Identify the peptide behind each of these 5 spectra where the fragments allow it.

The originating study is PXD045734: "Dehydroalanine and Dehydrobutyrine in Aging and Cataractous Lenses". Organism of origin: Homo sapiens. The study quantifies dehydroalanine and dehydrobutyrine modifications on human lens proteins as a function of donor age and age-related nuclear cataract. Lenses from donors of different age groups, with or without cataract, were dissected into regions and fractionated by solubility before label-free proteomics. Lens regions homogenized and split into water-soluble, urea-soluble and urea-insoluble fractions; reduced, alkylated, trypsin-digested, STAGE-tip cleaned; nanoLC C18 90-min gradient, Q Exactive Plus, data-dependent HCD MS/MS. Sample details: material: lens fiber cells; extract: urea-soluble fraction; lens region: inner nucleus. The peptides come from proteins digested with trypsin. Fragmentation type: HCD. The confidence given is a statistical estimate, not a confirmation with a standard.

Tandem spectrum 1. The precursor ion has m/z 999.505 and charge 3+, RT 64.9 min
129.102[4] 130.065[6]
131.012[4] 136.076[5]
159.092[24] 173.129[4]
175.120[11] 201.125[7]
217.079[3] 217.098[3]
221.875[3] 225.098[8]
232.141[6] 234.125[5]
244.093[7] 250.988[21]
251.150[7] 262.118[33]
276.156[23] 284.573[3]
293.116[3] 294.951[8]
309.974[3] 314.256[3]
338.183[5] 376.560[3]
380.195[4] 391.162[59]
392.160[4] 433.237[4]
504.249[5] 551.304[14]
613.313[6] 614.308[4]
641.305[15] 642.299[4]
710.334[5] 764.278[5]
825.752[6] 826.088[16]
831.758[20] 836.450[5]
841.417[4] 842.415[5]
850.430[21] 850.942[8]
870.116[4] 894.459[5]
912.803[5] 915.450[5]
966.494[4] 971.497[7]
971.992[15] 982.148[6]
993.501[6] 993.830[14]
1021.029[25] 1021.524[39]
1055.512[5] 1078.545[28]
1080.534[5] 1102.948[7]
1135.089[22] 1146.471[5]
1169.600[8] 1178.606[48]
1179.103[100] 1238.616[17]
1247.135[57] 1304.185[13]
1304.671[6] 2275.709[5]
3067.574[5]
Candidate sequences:
* FNEIHSLN[+0.9840]VLEGSWVLYELSNYRGR - 0.90
Modifications: deamidation on N8; Calculated monoisotopic mass: 2995.4828 Da; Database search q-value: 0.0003; Stretches of unproven order: F1-N2, L10-E11, G12-E18, L19-N21, Y22-R23
Fragment assignments:
| m/z | ion |
|---|---|
| 175.120 | y1 |
| 232.141 | y2 |
| 551.304 | y4 |
| 276.156 | y4++ |
| 433.237 | y7++ |
| 850.430 | y14++ |
| 971.497 | y16++ |
| 1021.029 | y17++ |
| 1078.545 | y18++ |
| 1135.089 | y19++ |
| 1178.606 | y20++ |
| 1247.135 | y21++ |
| 262.118 | b2 |
| 391.162 | b3 |
| 504.249 | b4 |
| 641.305 | b5 |
| 841.417 | b7 |
| 1055.512 | b9 |
| 1169.600 | y20-H2O++ |
| 1238.616 | y21-NH3++ |
| 710.334 | b6-H2O |
| 234.125 | a2 |
| 613.313 | a5 |
| 993.501 | prec-H2O+++ |
| 993.830 | prec-NH3+++ |
| 173.129 | int(SL-CO) |
| 201.125 | int(SL) |
| 225.098 | int(HS) |
| 244.093 | int(NE) |
| 251.150 | int(IH) |
| 293.116 | int(YE) |
| 338.183 | int(IHS) |
| 380.195 | int(EIH) |
| 136.076 | imm. Y |
| 159.092 | imm. W |
| 971.992 | y16++ M+1 |
| 1021.524 | y17++ M+1 |
| 1179.103 | y20++ M+1 |

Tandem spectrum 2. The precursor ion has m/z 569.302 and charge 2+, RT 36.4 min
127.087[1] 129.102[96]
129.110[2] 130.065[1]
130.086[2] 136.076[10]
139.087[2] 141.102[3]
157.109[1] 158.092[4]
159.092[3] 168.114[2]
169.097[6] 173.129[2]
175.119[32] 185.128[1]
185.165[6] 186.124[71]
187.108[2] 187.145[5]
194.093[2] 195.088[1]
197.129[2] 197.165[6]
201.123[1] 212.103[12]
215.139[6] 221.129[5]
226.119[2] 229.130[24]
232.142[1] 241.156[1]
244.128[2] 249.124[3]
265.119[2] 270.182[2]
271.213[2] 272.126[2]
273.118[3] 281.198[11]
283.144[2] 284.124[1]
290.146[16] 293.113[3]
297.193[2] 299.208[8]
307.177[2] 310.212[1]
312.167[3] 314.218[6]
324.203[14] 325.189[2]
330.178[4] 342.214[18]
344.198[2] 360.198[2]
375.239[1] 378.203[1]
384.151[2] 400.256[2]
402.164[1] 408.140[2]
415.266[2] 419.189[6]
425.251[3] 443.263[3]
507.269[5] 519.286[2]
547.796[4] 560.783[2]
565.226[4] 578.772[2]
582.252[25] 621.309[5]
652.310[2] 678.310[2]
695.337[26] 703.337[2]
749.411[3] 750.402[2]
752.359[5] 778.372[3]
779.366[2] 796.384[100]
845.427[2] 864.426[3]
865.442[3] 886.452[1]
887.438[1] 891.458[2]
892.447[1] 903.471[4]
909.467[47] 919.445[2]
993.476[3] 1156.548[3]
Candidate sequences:
* [+43.0058]-GKITLYEDR - 0.75
* GK[+43.0058]ITLYEDR - 0.10
Fragment assignments (best match):
| m/z | ion |
|---|---|
| 175.119 | y1 |
| 290.146 | y2 |
| 419.189 | y3 |
| 582.252 | y4 |
| 695.337 | y5 |
| 796.384 | y6 |
| 909.467 | y7 |
| 519.286 | y8++ |
| 229.130 | b2 |
| 342.214 | b3 |
| 443.263 | b4 |
| 157.109 | y1-H2O |
| 158.092 | y1-NH3 |
| 273.118 | y2-NH3 |
| 402.164 | y3-NH3 |
| 565.226 | y4-NH3 |
| 678.310 | y5-NH3 |
| 778.372 | y6-H2O |
| 891.458 | y7-H2O |
| 892.447 | y7-NH3 |
| 212.103 | b2-NH3 |
| 324.203 | b3-H2O |
| 325.189 | b3-NH3 |
| 425.251 | b4-H2O |
| 314.218 | a3 |
| 415.266 | a4 |
| 560.783 | prec-NH3++ |
| 187.145 | int(IT-CO) |
| 197.129 | int(IT-H2O) |
| 215.139 | int(IT) |
| 265.119 | int(YE-CO) |
| 293.113 | int(YE) |
| 378.203 | int(TLY) |
| 408.140 | int(YED) |
| 136.076 | imm. Y |

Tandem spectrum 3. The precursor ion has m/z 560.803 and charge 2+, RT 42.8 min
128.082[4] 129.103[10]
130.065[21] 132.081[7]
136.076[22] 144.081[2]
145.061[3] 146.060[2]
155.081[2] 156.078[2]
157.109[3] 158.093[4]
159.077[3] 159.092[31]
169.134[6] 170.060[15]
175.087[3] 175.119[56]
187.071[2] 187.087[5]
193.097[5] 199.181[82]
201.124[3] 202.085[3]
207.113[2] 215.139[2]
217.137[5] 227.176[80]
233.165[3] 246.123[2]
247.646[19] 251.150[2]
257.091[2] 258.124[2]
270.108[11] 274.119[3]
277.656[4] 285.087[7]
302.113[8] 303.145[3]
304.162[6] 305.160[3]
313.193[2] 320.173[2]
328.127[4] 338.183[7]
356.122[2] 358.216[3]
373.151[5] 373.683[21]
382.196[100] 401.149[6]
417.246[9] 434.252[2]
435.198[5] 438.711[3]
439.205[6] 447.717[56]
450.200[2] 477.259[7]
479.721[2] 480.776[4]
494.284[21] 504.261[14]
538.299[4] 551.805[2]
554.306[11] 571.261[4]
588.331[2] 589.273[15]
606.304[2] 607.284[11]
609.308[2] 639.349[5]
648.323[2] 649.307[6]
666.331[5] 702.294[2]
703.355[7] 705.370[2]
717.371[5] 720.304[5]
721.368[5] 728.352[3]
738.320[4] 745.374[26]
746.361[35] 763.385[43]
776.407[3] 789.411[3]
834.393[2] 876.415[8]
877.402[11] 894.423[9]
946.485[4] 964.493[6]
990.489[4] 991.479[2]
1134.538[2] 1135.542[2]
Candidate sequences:
* LLMPGDYRR - 0.98
Modifications: none; Calculated monoisotopic mass: 1119.5859 Da; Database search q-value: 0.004; Stretches of unproven order: Y7-R8
Fragment assignments:
| m/z | ion |
|---|---|
| 175.119 | y1 |
| 494.284 | y3 |
| 609.308 | y4 |
| 305.160 | y4++ |
| 666.331 | y5 |
| 763.385 | y6 |
| 382.196 | y6++ |
| 894.423 | y7 |
| 447.717 | y7++ |
| 504.261 | y8++ |
| 227.176 | b2 |
| 358.216 | b3 |
| 946.485 | b8 |
| 157.109 | y1-H2O |
| 158.093 | y1-NH3 |
| 477.259 | y3-NH3 |
| 648.323 | y5-H2O |
| 649.307 | y5-NH3 |
| 745.374 | y6-H2O |
| 746.361 | y6-NH3 |
| 373.683 | y6-NH3++ |
| 876.415 | y7-H2O |
| 877.402 | y7-NH3 |
| 438.711 | y7-H2O++ |
| 439.205 | y7-NH3++ |
| 990.489 | y8-NH3 |
| 199.181 | a2 |
| 155.081 | int(PG) |
| 270.108 | int(PGD) |
| 320.173 | int(YR) |
| 401.149 | int(MPGD) |
| 435.198 | int(DYR) |
| 589.273 | int(PGDYR) |
| 136.076 | imm. Y |

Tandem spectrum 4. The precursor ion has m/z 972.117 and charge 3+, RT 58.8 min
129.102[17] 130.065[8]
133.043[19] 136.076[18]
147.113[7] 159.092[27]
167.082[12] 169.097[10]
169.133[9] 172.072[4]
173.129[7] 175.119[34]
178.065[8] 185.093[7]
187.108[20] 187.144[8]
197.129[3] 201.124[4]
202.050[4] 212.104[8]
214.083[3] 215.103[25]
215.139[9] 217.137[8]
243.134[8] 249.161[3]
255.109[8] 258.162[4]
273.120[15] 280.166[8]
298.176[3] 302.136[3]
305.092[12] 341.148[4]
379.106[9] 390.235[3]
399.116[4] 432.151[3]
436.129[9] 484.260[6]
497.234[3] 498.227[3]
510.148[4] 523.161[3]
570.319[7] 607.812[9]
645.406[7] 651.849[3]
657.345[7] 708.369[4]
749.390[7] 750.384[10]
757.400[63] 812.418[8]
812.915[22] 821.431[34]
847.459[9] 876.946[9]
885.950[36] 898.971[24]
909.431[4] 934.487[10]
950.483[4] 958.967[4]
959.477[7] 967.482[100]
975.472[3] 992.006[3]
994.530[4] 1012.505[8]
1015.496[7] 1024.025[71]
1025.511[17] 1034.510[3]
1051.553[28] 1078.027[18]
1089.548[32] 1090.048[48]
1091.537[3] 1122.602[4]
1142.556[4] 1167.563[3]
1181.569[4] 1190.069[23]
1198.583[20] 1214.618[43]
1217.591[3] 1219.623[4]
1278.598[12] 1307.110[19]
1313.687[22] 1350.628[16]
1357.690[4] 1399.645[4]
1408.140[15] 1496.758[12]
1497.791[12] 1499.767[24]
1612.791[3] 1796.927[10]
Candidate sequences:
* VDSGC[+57.0215]W[+31.9898]MLYEQPNYSGLQYFLRR - 0.90
Modifications: carbamidomethylation on C5 and dioxidation on W6; Calculated monoisotopic mass: 2913.3214 Da; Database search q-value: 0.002; Stretches of unproven order: P12-N13, S15-R22
Fragment assignments:
| m/z | ion |
|---|---|
| 175.119 | y1 |
| 570.319 | y9++ |
| 651.849 | y10++ |
| 757.400 | y12++ |
| 821.431 | y13++ |
| 885.950 | y14++ |
| 967.482 | y15++ |
| 1024.025 | y16++ |
| 1089.548 | y17++ |
| 1198.583 | y18++ |
| 1278.598 | y19++ |
| 1307.110 | y20++ |
| 1350.628 | y21++ |
| 1408.140 | y22++ |
| 215.103 | b2 |
| 302.136 | b3 |
| 1122.602 | y9-NH3 |
| 1496.758 | y12-NH3 |
| 812.418 | y13-H2O++ |
| 812.915 | y13-NH3++ |
| 876.946 | y14-H2O++ |
| 958.967 | y15-NH3++ |
| 1190.069 | y18-NH3++ |
| 341.148 | b4-H2O |
| 187.108 | a2 |
| 212.104 | int(PN) |
| 305.092 | int(SGC[+57.0215]) |
| 379.106 | int(C[+57.0215]W[+31.9898]) |
| 436.129 | int(GC[+57.0215]W[+31.9898]) |
| 510.148 | int(C[+57.0215]W[+31.9898]M) |
| 523.161 | int(SGC[+57.0215]W[+31.9898]) |
| 133.043 | imm. C(cam) |
| 136.076 | imm. Y |
| 159.092 | imm. W |
| 1090.048 | y17++ M+1 |

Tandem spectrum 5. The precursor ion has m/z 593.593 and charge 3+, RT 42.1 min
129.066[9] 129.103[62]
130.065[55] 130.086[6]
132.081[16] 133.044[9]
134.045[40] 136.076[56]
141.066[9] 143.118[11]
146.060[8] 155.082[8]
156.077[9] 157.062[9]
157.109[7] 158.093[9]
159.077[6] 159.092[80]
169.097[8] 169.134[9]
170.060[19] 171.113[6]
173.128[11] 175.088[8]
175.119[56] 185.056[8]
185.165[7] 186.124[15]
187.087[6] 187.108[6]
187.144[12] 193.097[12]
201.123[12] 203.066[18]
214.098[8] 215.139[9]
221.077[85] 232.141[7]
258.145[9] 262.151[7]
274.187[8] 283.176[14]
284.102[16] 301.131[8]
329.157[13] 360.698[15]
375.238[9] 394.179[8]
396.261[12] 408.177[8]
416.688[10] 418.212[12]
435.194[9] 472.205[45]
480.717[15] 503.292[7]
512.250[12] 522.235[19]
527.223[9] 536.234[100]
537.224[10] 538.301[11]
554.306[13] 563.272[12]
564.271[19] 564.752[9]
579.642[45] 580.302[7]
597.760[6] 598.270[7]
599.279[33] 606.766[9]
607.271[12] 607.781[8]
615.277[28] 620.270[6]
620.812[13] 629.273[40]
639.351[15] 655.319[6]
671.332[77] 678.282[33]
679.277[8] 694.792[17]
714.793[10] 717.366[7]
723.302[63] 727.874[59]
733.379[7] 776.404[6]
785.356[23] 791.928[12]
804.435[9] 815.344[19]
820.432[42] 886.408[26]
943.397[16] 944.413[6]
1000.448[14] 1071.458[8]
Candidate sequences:
* RGDYADHQQWMGLSD - 0.99
Modifications: none; Calculated monoisotopic mass: 1777.7478 Da; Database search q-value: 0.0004; Stretches of unproven order: R1-D3, Y4-D6
Fragment assignments:
| m/z | ion |
|---|---|
| 134.045 | y1 |
| 221.077 | y2 |
| 329.157 | b3 |
| 678.282 | b6 |
| 815.344 | b7 |
| 408.177 | b7++ |
| 943.397 | b8 |
| 472.205 | b8++ |
| 1071.458 | b9 |
| 536.234 | b9++ |
| 629.273 | b10++ |
| 694.792 | b11++ |
| 723.302 | b12++ |
| 203.066 | y2-H2O |
| 156.077 | b3-H2O++ |
| 527.223 | b9-H2O++ |
| 620.270 | b10-H2O++ |
| 714.793 | b12-NH3++ |
| 258.145 | int(GLS) |
| 136.076 | imm. Y |
| 159.092 | imm. W |